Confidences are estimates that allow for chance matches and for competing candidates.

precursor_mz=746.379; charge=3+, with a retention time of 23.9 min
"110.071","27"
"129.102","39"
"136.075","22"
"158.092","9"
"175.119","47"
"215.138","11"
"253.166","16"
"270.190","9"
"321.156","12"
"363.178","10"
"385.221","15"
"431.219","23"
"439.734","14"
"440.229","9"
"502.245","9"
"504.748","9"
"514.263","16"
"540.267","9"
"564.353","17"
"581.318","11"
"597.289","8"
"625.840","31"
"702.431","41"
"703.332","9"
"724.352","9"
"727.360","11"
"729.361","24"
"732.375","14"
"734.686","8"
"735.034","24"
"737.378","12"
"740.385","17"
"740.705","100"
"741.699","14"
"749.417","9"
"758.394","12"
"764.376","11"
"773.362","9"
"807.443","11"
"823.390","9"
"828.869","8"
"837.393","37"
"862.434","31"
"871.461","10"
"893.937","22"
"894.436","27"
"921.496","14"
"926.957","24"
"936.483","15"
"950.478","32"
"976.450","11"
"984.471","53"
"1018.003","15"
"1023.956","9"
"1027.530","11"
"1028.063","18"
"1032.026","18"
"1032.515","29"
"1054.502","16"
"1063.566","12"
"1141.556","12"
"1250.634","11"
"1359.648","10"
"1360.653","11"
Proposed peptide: IRDEAHRFANGYNELLYR 0.99
Matched intensity: 59%
Bond coverage: 12 of 17
Protein: Excinuclease ABC C subunit domain protein (Amuc_1237, B2URH7)
Protein's organism: Akkermansia muciniphila
Neutral mass: 2236.115 Da
Peak annotations:
"110.071","27" "imm. H"
"129.102","39" "unassigned"
"136.075","22" "imm. Y"
"158.092","9" "y(1)-NH3"
"175.119","47" "y(1)"
"215.138","11" "unassigned"
"253.166","16" "b(2)-NH3"
"270.190","9" "b(2)"
"321.156","12" "y(2)-NH3"
"363.178","10" "unassigned"
"385.221","15" "b(3)"
"431.219","23" "b(7)-NH3++"
"439.734","14" "b(7)++"
"440.229","9" "unassigned"
"502.245","9" "unassigned"
"504.748","9" "b(8)-NH3++"
"514.263","16" "b(4)"
"540.267","9" "b(9)-NH3++"
"564.353","17" "y(4)"
"581.318","11" "unassigned"
"597.289","8" "b(10)-NH3++"
"625.840","31" "unassigned"
"702.431","41" "unassigned"
"703.332","9" "unassigned"
"724.352","9" "unassigned"
"727.360","11" "unassigned"
"729.361","24" "unassigned"
"732.375","14" "unassigned"
"734.686","8" "unassigned"
"735.034","24" "unassigned"
"737.378","12" "unassigned"
"740.385","17" "precursor-H2O+++"
"740.705","100" "precursor-NH3+++"
"741.699","14" "unassigned"
"749.417","9" "unassigned"
"758.394","12" "y(12)++"
"764.376","11" "unassigned"
"773.362","9" "unassigned"
"807.443","11" "y(6)"
"823.390","9" "unassigned"
"828.869","8" "b(14)-NH3++"
"837.393","37" "b(14)++"
"862.434","31" "y(14)++"
"871.461","10" "unassigned"
"893.937","22" "b(15)++"
"894.436","27" "b(15)++ 13C"
"921.496","14" "unassigned"
"926.957","24" "y(15)++"
"936.483","15" "unassigned"
"950.478","32" "b(16)++"
"976.450","11" "unassigned"
"984.471","53" "y(16)++"
"1018.003","15" "unassigned"
"1023.956","9" "unassigned"
"1027.530","11" "y(8)"
"1028.063","18" "unassigned"
"1032.026","18" "b(17)++"
"1032.515","29" "unassigned"
"1054.502","16" "unassigned"
"1063.566","12" "unassigned"
"1141.556","12" "y(9)"
"1250.634","11" "unassigned"
"1359.648","10" "y(11)"
"1360.653","11" "y(11) 13C"

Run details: This sample is of Akkermansia muciniphila ATCC BAA-835 origin. The sample: strain: MucT (ATCC BAA-835); material: cells; medium: basal medium; treatment: vehicle control; time: 21 h. Digest: trypsin. Which instrument and fragmentation? Orbitrap Exploris 480 and HCD.